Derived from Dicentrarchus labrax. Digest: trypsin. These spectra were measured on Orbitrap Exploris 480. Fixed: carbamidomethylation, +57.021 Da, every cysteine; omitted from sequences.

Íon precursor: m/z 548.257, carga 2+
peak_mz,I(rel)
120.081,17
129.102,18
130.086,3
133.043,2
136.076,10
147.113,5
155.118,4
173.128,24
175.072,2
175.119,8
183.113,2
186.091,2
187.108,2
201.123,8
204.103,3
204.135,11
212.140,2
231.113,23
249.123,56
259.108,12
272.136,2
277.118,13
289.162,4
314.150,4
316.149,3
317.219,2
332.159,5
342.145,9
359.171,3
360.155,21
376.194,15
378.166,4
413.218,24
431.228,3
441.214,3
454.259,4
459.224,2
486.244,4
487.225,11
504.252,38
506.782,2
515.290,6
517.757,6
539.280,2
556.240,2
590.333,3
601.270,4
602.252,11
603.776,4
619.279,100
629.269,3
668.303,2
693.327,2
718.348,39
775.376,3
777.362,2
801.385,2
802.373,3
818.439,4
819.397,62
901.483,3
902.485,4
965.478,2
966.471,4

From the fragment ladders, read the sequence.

The uncharged mass of the precursor at m/z 548.257 (2+) is 1094.499 Da.

From a start of water plus a proton (19.018), the y ions read from the C-terminal end:
y1 175.119: +156.101 = R
y2 289.162: +114.043 = N
y3 376.194: +87.032 = S
y4 504.252: +128.058 = Q
y5 619.279: +115.027 = D
y6 718.348: +99.069 = V
y7 819.397: +101.049 = T
y8 966.471: +147.074 = F
From: last y ion; to: whole peptide (MH+); difference: 129.04 = E

b series, read from the N-terminus, starting from a proton (1.007):
b2 277.118: +276.111 = a gap that could be E + F
b3 378.166: +101.048 = T

The peptide EFTVDQSNR is the match, with a theoretical mass of 1094.499 Da.

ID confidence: near certain, 99%
Marked peaks: imm. F 120.08, internal TV-CO 173.13, y1 175.12, internal TV-H2O 183.11, internal TV 201.12, a2 249.12, b2-H2O 259.11, y2-NH3 272.14, b2 277.12, y2 289.16, internal TVD 316.15, y3-NH3 359.17, b3-H2O 360.16, y3 376.19, b3 378.17, b4-H2O 459.22, y4-H2O 486.24, y4-NH3 487.23, y4 504.25, y5-H2O 601.27, y5-NH3 602.25, y5 619.28, y6 718.35, y7-H2O 801.39, y7-NH3 802.37, y7 819.40, y8 966.47
Apparently also in the isolation window: KM[Oxidation]EVCLLGK [z=2] - y1 147.11, y2 204.14, y3 317.22, y5 590.33, b6 777.36, y7 818.44, y8 965.48